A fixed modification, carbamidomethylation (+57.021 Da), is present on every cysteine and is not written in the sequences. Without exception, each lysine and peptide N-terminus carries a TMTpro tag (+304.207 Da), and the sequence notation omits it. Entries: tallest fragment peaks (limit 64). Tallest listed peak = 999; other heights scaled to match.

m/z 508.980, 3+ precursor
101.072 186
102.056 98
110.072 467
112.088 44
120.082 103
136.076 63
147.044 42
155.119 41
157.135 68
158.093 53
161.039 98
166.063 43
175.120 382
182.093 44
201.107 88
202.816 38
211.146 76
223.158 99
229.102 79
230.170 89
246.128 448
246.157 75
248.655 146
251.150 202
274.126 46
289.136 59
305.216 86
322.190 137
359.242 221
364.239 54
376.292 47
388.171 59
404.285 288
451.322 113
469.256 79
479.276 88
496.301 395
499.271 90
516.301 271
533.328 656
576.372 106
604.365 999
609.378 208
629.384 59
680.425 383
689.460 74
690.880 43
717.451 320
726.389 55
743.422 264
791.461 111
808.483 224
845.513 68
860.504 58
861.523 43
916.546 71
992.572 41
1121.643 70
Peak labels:
175.120  y1 +R
246.157  y2 +A
359.242  y3 +L
496.301  y4 +H
248.655  y4²⁺
680.425  y6 +AI
808.483  y7 +Q
1121.643  y10 +EAL
404.285  b1 +V
533.328  b2 +E
604.365  b3 +A
717.451  b4 +L
845.513  b5 +Q
916.546  b6 +A
158.093  y1-NH3
479.276  y4-NH3
791.461  y7-NH3
376.292  a1
576.372  a3
689.460  a4
223.158  internal IH-CO
251.150  internal IH
322.190  internal AIH
101.072  imm Q
102.056  imm E
110.072  imm H
112.088  imm R-NH3
305.216  cleaved tag
Best match: VEALQAIHLAR (confidence 99%)
Formula: C62[13C]7H118N18[15N]2O18; Intensity explained: 68%; Bonds covered: 10 of 10; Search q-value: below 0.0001; Protein's organism: Mus musculus

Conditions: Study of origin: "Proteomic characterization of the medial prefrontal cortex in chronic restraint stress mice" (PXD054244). The sample under study is from Mus musculus. Enzymatic digestion was performed using trypsin. These spectra were measured on Orbitrap Fusion Lumos.